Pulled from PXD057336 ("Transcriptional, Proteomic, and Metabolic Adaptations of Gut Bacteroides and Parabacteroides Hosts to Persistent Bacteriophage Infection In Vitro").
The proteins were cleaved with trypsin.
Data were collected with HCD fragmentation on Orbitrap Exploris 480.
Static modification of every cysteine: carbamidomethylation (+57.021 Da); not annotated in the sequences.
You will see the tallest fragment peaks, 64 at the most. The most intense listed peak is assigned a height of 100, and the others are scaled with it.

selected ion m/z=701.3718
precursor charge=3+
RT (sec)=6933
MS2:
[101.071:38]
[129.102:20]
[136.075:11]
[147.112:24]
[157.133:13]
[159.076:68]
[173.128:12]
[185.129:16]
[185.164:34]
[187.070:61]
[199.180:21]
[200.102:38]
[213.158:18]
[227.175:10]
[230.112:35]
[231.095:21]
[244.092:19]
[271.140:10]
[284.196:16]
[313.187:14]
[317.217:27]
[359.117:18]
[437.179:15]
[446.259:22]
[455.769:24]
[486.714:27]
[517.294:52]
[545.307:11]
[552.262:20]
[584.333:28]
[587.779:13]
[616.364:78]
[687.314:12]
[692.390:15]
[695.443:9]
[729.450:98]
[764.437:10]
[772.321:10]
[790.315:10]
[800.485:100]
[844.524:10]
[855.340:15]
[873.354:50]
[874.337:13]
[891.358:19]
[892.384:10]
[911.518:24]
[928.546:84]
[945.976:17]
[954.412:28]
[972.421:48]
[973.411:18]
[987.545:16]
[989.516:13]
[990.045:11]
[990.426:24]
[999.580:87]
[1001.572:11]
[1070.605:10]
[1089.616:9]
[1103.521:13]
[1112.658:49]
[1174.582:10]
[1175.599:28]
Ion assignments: 101.071: imm. Q | 129.102: y1-H2O | 147.112: y1 | 157.133: int. LA-CO | 159.076: a2 | 185.129: int. LA | 185.164: int. VL-CO | 187.070: b2 | 200.102: int. AQ | 213.158: int. VL | 244.092: b3 | 271.140: int. AQA | 284.196: int. VLA | 313.187: int. LAQ | 317.217: y3 | 359.117: b4 | 446.259: y4 | 455.769: y9-H2O(2+) | 517.294: y5 | 616.364: y6 | 729.450: y7 | 790.315: b9 | 800.485: y8 | 873.354: b10-H2O | 891.358: b10 | 911.518: y9-NH3 | 928.546: y9 | 972.421: b11-H2O | 990.426: b11 | 999.580: y10 | 1103.521: b12 | 1112.658: y11
Call: DAGDGTTTATVLAQAIVAEGLK
Est. probability: 0.99
Modified residues: none | Monoisotopic mass: 2101.0903 Da | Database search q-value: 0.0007 | Precursor neutral mass: 2101.094 Da